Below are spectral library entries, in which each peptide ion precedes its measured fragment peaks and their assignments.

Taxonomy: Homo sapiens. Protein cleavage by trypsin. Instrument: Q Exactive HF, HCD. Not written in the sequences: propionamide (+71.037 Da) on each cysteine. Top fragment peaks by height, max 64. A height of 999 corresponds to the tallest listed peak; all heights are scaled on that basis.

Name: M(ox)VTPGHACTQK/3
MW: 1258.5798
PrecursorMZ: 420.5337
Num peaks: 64
100.076 145
101.071 155 immonium Q
102.055 87
104.017 112
110.072 757 immonium H
120.081 101
127.087 230
129.102 999 y1-H2O
130.033 101
130.086 358 y1-NH3
136.076 905
147.059 185
147.113 491 y1
149.023 168
155.118 523
175.119 210
183.112 134 b2-CH4SO
201.022 91
202.024 104
203.020 125
207.113 599
219.116 703 a2
231.052 158
233.049 124
235.045 127
240.134 171
245.032 94
247.029 256
247.111 133 b2
257.161 87 y2-H2O
258.144 110 y2-NH3
259.064 382
260.066 831
261.061 623
264.909 424
274.153 182
275.173 89 y2
284.161 117 b3-CH4SO
288.151 232
292.140 94 internal PGH
304.940 158
305.073 97
363.177 124 internal PGHA
365.185 91
376.218 148 y3
379.684 319 y6^2
399.201 228 p-CH4SO^3
408.194 167 y7^2
432.220 192
433.214 90
438.235 181 b5-CH4SO
447.715 83 y8-H2O^2
456.721 688 y8^2
490.225 268
503.239 94
507.244 122 y9^2
539.762 94
550.266 230 y4
562.274 135
606.266 842
621.303 405 y5
758.361 161 y6
769.337 84
815.380 207 y7
Conf.: very high, 99%